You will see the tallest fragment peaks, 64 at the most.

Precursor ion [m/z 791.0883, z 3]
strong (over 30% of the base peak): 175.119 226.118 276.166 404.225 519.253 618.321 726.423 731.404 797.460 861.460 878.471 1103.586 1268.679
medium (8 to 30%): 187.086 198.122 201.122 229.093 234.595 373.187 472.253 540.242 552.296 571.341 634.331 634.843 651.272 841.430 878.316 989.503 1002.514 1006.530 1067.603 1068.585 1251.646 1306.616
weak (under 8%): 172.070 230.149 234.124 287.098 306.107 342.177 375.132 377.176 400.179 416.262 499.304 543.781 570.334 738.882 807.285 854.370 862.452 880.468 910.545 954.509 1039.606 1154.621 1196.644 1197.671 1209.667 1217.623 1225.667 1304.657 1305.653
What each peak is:
175.119 y1 +R
276.166 y2 +T
404.225 y4 +GA
519.253 y5 +D
618.321 y6 +V
731.404 y7 +I
878.471 y8 +F
1006.530 y9 +Q
1103.586 y10 +P
552.296 y10++
1217.623 y11 +N
1304.657 y12 +S
841.430 b6
954.509 b7 +L
1067.603 b8 +L
1154.621 b9 +S
1268.679 b10 +N
634.843 b10++
989.503 y9-NH3
543.781 y10-NH3++
1251.646 b10-NH3
738.882 b12-NH3++
1039.606 a8
198.122 int PQ-CO
201.122 int LS
226.118 int PQ
373.187 int PQF
1305.653 y12 13C
Hits: {"(carb)-WKRPTELLSNPQFIVDGATR": "very strong"}
Elemental formula: C106H167N31O31; Monoisotopic mass: 2370.2444 Da; Share of listed intensity explained: 65%; Bond coverage: 13 of 19; From protein: Calpain-1 catalytic subunit (CAPN1, P07384); Species: Homo sapiens; Neutral mass: 2370.243 Da

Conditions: Species sampled: Homo sapiens. Recorded for this sample: material: lung tissue; clinical group: lung squamous cell carcinoma tumor; method: label-free LC-MS/MS, Q Exactive, basic reversed-phase fractionation; fraction: bRPLC fraction 04. Enzyme: trypsin. Ion dissociation was performed by HCD.